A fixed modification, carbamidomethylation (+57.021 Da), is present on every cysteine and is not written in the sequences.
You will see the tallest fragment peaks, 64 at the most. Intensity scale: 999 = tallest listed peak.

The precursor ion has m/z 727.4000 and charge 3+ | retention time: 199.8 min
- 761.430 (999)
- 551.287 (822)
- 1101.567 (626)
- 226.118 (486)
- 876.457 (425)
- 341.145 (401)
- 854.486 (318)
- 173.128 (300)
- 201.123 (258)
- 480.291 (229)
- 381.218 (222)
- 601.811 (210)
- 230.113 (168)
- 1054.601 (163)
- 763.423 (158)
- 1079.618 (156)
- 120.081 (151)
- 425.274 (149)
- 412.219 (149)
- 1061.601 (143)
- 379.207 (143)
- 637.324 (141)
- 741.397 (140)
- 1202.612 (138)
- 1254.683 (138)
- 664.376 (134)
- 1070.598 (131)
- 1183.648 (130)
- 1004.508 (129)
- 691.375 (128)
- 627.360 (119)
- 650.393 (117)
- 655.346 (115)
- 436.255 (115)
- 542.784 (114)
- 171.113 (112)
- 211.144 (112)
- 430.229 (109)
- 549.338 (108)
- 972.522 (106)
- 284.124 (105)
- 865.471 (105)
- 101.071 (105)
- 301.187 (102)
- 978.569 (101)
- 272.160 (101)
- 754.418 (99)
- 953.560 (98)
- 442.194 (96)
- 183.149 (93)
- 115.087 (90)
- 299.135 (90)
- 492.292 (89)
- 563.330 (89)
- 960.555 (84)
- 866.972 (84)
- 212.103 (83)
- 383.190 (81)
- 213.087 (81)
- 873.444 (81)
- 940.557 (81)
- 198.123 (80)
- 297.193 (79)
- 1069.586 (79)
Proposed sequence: AGTLSPQPLLTPQDPTALGFR, 90%
Modified residues: none | Formula: C98H158N26O30 | Calculated monoisotopic mass: 2179.1637 Da | Explained intensity: 76% | Source protein: Purkinje cell protein 2 homolog (PCP2, Q8IVA1) | Position in protein: 104-124 | Taxon: Homo sapiens | Precursor neutral mass: 2179.178 Da | Stretches of unproven order: A1-T3, L4-S5, P6-Q7, P8-L9, G19-R21
Interpreted peaks: a2 (101.071), immonium F (120.081), internal LG (171.113), internal LS-CO (173.128), internal PL-CO (183.149), internal PQ-CO (198.123), internal LS (201.123), internal PL (211.144), b3-H2O (212.103), internal DP (213.087), internal PQ (226.118), b3 (230.113), internal GTL (272.160), internal PQD (341.145), y3 (379.207), y7^2 (381.218), b5-H2O (412.219), internal PLLT (425.274), b5 (430.229), internal PQPL (436.255), internal TPQD (442.194), y4 (492.292), internal PQPLL (549.338), y10^2 (551.287), y5 (563.330), y11^2 (601.811), b7-H2O (637.324), b7 (655.346), y6 (664.376), y14-H2O^2 (754.418), y7 (761.430), y14^2 (763.423), b9 (865.471), y16-H2O^2 (866.972), y8 (876.457), b10-H2O (960.555), b10 (978.569), y9 (1004.508), b11-H2O (1061.601), b11 (1079.618), y10 (1101.567), y11 (1202.612)

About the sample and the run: Sample origin: Homo sapiens. Proteins were subjected to digestion with trypsin. MS2 fragmentation method: HCD.